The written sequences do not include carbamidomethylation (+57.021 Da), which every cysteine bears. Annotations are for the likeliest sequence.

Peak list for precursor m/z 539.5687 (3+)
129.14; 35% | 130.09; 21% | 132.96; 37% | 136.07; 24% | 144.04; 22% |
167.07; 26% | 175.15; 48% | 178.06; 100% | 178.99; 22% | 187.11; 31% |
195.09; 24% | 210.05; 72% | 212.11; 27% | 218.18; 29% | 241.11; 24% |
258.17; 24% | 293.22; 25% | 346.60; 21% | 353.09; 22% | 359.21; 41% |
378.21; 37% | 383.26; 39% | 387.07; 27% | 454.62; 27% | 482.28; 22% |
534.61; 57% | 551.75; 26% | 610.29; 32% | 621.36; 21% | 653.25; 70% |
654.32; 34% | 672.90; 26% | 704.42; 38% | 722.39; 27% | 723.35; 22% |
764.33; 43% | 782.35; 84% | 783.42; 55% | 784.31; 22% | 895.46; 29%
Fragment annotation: 218.18: y2, 378.21: y3, 653.25: y5, 782.35: y6, 895.46: y7, 534.61: y9²⁺, 258.17: b2, 621.36: b5, 722.39: b6, 129.14: y1-H2O, 241.11: b2-NH3, 136.07: imm. Y, 654.32: y5 13C
Sequence: KEYEATLEDCCAK
Certainty: very high, 99%
Other candidates: nothing close
Mods: only the fixed ones; Monoisotopic mass: 1615.6858 Da; Error: -1.0 ppm; Intensity explained: 35%; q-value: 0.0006; Observed mass: 1615.684 Da; Order taken from the database: K1-E2, Y3-E4, D9-C10, A12-K13

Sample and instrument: The peptides come from proteins digested with trypsin. Fragmentation mode: HCD. Low-resolution MS/MS; allow 0.5 m/z on fragment masses.